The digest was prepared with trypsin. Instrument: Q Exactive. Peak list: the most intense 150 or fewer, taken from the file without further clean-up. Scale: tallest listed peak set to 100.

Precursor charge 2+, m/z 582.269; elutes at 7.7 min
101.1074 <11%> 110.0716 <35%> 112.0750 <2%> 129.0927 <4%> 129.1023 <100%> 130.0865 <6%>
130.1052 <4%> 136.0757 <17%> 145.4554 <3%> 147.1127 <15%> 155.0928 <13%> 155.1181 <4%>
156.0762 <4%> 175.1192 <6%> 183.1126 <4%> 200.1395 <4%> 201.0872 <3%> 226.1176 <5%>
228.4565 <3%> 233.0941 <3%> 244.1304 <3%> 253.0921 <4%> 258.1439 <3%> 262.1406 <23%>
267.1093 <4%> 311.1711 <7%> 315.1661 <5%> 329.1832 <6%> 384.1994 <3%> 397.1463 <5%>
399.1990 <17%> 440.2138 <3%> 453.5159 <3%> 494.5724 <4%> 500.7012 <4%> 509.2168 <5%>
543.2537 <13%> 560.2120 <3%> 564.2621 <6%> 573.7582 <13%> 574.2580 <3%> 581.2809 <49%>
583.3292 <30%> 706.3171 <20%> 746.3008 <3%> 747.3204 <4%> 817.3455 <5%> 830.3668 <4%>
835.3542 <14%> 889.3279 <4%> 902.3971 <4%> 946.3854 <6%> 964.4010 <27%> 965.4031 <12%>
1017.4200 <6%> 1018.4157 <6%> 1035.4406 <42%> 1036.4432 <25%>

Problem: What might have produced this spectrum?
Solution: KAEEYGSHDK
Estimated confidence: 0.99

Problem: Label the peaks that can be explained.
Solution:
y1+ 147.1127
y2+ 262.1406
y3+ 399.1990
y5+ 543.2537
y6+ 706.3171
y7+ 835.3542
y8+ 964.4010
y9+ 1035.4406
b2+ 200.1395
b3+ 329.1832
b8+ 902.3971
b9+ 1017.4200
b9++ 509.2168
y1-H2O+ 129.1023
y1-NH3+ 130.0865
y2-H2O+ 244.1304
y7-H2O+ 817.3455
y8-H2O+ 946.3854
b2-NH3+ 183.1126
b3-H2O+ 311.1711
b4-H2O+ 440.2138
b9-NH3++ 500.7012
a1+ 101.1074
parent-NH3++ 573.7582
int(AE) 201.0872
int(HD) 253.0921
int(GSHD) 397.1463
imm. H 110.0716
imm. Y 136.0757
y1-H2O+ isotope 130.1052
parent-NH3++ isotope 574.2580
y8+ isotope 965.4031
b9+ isotope 1018.4157
y9+ isotope 1036.4432

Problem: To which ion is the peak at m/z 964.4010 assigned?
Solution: mz=964.4010; ion=y8+; description=the last 8 residues (EEYGSHDK), charge 1+

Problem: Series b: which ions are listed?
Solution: b2, b3, b8 and b9.